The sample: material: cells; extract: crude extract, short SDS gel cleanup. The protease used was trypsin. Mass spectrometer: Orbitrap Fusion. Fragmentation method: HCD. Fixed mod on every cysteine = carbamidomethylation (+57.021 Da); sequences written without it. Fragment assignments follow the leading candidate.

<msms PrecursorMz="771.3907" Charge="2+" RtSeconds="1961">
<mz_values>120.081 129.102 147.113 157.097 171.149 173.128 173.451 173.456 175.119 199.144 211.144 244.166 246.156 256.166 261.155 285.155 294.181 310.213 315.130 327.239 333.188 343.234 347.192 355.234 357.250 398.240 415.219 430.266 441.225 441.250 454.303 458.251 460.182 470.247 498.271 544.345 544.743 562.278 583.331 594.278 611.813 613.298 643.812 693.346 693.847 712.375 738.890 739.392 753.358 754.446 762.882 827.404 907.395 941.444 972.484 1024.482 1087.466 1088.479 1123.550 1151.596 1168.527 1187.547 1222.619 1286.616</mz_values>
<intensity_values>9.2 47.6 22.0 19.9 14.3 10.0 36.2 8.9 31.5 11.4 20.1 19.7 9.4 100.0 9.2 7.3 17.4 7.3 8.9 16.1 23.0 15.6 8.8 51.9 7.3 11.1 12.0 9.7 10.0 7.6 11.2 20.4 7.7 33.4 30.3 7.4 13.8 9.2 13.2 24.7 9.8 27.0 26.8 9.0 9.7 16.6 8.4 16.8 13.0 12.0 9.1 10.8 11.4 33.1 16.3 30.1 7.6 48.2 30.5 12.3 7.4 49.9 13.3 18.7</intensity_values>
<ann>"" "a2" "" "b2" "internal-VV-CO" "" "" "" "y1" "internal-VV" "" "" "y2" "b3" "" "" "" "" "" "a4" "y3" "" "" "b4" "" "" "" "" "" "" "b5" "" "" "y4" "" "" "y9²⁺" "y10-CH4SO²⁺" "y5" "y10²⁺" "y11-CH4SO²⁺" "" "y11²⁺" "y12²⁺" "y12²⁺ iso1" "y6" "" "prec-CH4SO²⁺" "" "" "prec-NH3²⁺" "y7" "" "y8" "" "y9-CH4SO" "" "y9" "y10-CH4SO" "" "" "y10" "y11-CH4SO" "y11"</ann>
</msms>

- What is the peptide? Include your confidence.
  GVVVVM(ox)NDEIHSAR
Reliability: high, 99%

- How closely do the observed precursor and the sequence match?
  m/z (calc) = 771.3907; error = 0.0 ppm.

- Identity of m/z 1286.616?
  You are looking at y11 at m/z 1286.616, which corresponds to the last 11 residues (VVMNDEIHSAR), charge 1+.

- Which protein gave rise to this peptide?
  L-asparagine amidohydrolase (ansB, A0A2D3WDS0, Sulfurospirillum cavolei), residues 167 to 180 (shared; other genes: 1).